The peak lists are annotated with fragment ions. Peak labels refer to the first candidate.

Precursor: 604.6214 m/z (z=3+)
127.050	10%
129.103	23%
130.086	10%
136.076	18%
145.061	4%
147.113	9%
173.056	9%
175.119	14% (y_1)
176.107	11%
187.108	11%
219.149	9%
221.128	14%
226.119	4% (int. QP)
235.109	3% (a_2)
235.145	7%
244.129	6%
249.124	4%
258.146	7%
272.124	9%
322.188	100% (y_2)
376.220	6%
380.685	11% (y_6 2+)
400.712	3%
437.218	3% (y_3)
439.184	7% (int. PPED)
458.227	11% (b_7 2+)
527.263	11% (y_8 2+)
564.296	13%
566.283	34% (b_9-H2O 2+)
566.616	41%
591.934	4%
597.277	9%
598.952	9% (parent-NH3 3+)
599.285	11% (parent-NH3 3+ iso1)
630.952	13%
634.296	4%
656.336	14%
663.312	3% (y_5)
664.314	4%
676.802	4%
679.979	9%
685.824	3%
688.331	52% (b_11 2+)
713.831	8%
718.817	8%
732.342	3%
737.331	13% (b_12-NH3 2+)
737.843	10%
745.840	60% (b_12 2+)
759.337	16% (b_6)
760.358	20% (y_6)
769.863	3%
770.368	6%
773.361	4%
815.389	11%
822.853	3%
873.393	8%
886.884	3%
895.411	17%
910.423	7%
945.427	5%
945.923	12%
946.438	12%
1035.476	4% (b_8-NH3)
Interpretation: DFRQPDRHPPEDFR
Probability correct: 0.99
Modifications: none; Formula: C79H114N26O24; Monoisotopic mass: 1810.8499 Da; Matched intensity: 49%; Backbone bonds with an ion: 7 of 13; Protein: RNA-binding protein 12B (RBM12B, Q8IXT5); Residues: 546-559; Taxon: Homo sapiens; Precursor neutral mass: 1810.842 Da; Order not shown by the fragments: D1-D6, P10-E11

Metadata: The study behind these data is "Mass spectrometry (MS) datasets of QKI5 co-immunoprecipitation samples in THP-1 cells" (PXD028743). The sample was taken from Homo sapiens. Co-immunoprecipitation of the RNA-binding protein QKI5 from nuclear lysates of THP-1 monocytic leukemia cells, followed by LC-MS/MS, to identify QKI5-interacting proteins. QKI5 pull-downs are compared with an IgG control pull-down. Protease: trypsin. Instrument: Q Exactive; fragmentation: HCD.